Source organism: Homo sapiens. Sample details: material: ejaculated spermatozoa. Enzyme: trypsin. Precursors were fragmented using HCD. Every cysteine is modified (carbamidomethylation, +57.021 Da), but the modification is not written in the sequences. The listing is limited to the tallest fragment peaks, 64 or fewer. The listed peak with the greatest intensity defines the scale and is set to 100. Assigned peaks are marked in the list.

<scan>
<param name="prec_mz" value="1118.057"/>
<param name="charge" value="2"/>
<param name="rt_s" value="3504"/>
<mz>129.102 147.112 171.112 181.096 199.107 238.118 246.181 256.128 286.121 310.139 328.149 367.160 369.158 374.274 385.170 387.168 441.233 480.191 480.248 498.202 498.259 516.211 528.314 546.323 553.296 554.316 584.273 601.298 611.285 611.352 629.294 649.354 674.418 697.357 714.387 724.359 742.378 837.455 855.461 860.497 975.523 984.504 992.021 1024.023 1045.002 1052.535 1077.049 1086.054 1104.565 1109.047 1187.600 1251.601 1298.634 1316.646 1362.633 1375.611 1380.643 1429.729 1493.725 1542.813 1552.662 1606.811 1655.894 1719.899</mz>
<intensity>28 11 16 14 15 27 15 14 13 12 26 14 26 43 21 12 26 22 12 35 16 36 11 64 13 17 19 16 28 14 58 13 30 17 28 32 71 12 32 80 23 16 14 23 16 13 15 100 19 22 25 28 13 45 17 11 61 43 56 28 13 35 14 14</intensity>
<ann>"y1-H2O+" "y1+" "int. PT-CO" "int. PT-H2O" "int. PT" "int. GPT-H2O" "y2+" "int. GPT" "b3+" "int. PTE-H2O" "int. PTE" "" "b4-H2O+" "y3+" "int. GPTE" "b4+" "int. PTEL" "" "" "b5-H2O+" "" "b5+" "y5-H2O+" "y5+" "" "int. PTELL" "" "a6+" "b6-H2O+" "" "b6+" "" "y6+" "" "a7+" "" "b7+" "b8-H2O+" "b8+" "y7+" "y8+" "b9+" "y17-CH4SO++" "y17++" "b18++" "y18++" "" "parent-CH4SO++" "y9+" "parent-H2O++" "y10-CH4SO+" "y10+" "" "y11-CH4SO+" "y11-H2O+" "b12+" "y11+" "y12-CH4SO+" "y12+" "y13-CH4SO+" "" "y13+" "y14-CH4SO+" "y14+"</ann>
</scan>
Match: MGPTELLIEM[+15.9949]EDWKGDKVK - 99%
Mods: oxidation on M10
Explained intensity: 87%
Protein: Fibrinogen beta chain (FGB, P02675)
Residues: 335-353
Taxon: Homo sapiens
Measured neutral mass: 2234.099 Da
Stretches of unproven order: G15-D16